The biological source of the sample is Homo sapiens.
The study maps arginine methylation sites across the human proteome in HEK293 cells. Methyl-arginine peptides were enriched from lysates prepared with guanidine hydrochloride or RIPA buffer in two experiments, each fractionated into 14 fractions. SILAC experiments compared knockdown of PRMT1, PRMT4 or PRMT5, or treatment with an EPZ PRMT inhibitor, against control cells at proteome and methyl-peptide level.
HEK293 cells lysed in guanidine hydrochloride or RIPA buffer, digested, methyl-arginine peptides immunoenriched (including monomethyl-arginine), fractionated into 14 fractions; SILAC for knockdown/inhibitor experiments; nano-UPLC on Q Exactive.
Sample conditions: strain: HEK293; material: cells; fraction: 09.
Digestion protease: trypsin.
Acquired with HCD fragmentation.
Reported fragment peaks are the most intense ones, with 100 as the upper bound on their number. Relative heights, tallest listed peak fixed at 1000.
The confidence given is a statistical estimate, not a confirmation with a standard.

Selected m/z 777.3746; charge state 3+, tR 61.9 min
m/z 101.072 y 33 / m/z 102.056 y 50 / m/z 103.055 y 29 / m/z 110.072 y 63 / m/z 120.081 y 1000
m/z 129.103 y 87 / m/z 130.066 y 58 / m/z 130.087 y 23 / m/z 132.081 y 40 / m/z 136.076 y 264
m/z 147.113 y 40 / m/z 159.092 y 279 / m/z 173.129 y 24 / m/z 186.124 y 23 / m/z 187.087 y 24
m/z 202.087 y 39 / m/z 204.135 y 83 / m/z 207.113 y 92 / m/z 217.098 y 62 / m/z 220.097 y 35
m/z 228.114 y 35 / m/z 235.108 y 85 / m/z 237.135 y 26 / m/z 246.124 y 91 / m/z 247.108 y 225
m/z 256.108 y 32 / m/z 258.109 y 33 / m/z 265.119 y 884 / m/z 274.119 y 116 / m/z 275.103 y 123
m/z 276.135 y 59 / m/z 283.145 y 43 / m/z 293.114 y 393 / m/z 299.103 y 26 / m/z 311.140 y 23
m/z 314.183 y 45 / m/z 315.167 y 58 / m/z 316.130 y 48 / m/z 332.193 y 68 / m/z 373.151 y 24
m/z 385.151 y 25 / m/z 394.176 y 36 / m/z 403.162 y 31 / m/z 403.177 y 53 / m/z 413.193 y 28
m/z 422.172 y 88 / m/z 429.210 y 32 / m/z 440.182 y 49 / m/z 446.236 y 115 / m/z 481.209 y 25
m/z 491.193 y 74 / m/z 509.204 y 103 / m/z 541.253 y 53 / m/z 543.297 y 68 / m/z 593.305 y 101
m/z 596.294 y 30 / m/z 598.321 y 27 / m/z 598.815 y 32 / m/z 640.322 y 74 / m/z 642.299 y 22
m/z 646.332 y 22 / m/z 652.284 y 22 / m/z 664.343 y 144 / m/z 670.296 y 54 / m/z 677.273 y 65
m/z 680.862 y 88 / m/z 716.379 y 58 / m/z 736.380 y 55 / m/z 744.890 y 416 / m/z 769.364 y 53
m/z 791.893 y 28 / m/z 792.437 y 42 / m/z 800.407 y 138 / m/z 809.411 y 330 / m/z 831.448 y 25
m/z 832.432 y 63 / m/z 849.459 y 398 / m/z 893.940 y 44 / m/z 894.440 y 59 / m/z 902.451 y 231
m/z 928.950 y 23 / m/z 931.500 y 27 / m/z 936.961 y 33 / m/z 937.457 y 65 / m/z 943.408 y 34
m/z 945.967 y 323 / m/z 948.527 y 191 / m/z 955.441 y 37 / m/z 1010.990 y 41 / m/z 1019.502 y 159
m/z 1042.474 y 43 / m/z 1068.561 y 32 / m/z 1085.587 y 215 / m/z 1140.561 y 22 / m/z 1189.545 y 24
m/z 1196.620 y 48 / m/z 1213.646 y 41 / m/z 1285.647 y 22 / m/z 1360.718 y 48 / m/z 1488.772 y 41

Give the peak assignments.
101.072: immonium Q
102.056: a_1
110.072: immonium H
120.081: immonium F
129.103: y_1-H2O
130.087: y_1-NH3
136.076: immonium Y
147.113: y_1
159.092: immonium W
186.124: y_2-H2O
204.135: y_2
207.113: int(FS-CO)
217.098: int(FS-H2O)
235.108: int(FS)
237.135: int(HV)
246.124: int(SW-CO)
256.108: int(SW-H2O)
258.109: int(EGA)
265.119: a_2
274.119: int(SW)
275.103: b_2-H2O
276.135: int(FQ)
283.145: int(YF-CO)
293.114: b_2
311.140: int(YF)
314.183: y_3-H2O
315.167: y_3-NH3
316.130: int(WE)
332.193: y_3
373.151: int(WEG)
385.151: int(SWE-H2O)
403.162: int(SWE)
413.193: int(FQH)
422.172: b_3-H2O
429.210: y_4-NH3
440.182: b_3
446.236: y_4
509.204: b_4-H2O
543.297: y_10²⁺
593.305: y_5
598.815: y_11-NH3²⁺
664.343: y_6
680.862: y_12²⁺
716.379: y_13²⁺
736.380: y_14-NH3²⁺
744.890: y_14²⁺
792.437: y_7
800.407: y_15-H2O²⁺
809.411: y_15²⁺
832.432: y_8-NH3
849.459: y_8
893.940: y_16-NH3²⁺
894.440: y_16-NH3²⁺ 13C
902.451: y_16²⁺
931.500: y_9-NH3
936.961: y_17-H2O²⁺
937.457: y_17-NH3²⁺
945.967: y_17²⁺
948.527: y_9
1010.990: y_18-NH3²⁺
1019.502: y_18²⁺
1068.561: y_10-NH3
1085.587: y_10
1196.620: y_11-NH3
1213.646: y_11
1360.718: y_12
1488.772: y_14

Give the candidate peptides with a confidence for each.
EYFSWEGAFQHVGKAFNQGK
Confidence: near certain

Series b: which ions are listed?
b2 and b3.

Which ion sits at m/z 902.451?
The peak at m/z 902.451 is the ion y_16²⁺, which here means the last 16 residues (WEGAFQHVGKAFNQGK), charge 2+.

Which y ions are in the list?
y1, y2, y3, y4, y5, y6, y7, y8, y9, y10, y11, y12, y13, y14, y15, y16, y17 and y18.

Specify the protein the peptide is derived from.
Elongation factor 1-gamma (EEF1G, P26641), residues 415 to 434.